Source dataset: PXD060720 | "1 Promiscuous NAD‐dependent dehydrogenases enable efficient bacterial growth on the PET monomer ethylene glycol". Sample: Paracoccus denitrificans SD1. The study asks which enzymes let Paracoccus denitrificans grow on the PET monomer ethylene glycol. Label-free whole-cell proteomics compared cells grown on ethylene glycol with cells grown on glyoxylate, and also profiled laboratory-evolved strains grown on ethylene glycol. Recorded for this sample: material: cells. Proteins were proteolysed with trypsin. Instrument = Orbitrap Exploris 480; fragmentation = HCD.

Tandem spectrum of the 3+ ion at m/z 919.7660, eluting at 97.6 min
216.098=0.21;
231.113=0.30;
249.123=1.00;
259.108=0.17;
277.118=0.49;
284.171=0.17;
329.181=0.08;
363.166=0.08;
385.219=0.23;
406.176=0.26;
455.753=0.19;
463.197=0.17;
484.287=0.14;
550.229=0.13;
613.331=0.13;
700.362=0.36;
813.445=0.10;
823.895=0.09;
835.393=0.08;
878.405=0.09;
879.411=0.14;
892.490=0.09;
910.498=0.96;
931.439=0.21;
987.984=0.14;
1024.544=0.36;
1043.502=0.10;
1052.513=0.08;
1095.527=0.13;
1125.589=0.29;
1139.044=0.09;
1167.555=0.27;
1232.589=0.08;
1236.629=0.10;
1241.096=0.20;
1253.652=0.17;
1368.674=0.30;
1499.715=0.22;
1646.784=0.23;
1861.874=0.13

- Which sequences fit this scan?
  1. EFFGSSQLSQFMDQTNPLSEVTHK [0.99]

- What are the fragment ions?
  216.10: int SQ, 249.12: a2, 259.11: b2-H2O, 277.12: b2, 284.17: y2, 329.18: int SQL, 363.17: int SQF, 385.22: y3, 406.18: b3-H2O, 455.75: y8++, 463.20: b4-H2O, 484.29: y4, 550.23: b5-H2O, 613.33: y5, 700.36: y6, 813.45: y7, 823.90: y14++, 878.41: b8-H2O, 879.41: y15-NH3++, 892.49: y8-H2O, 910.50: y8, 931.44: y16++, 987.98: y17++, 1024.54: y9, 1043.50: y18-NH3++, 1095.53: y19++, 1125.59: y10, 1139.04: y20++, 1167.56: y21++, 1236.63: y11-NH3, 1241.10: y22++, 1253.65: y11, 1368.67: y12, 1499.72: y13, 1646.78: y14, 1861.87: y16

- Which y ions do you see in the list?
  y2, y3, y4, y5, y6, y7, y8, y9, y10, y11, y12, y13, y14, y16, y17, y19, y20, y21 and y22.

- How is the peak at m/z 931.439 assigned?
  The peak at m/z 931.439 is assigned to y16++, which represents the last 16 residues (SQFMDQTNPLSEVTHK), charge 2+.

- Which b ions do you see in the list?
  b2.

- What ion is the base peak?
  m/z: 249.123 | Ion: a2 | Description: the first 2 residues (EF), charge 1+, minus CO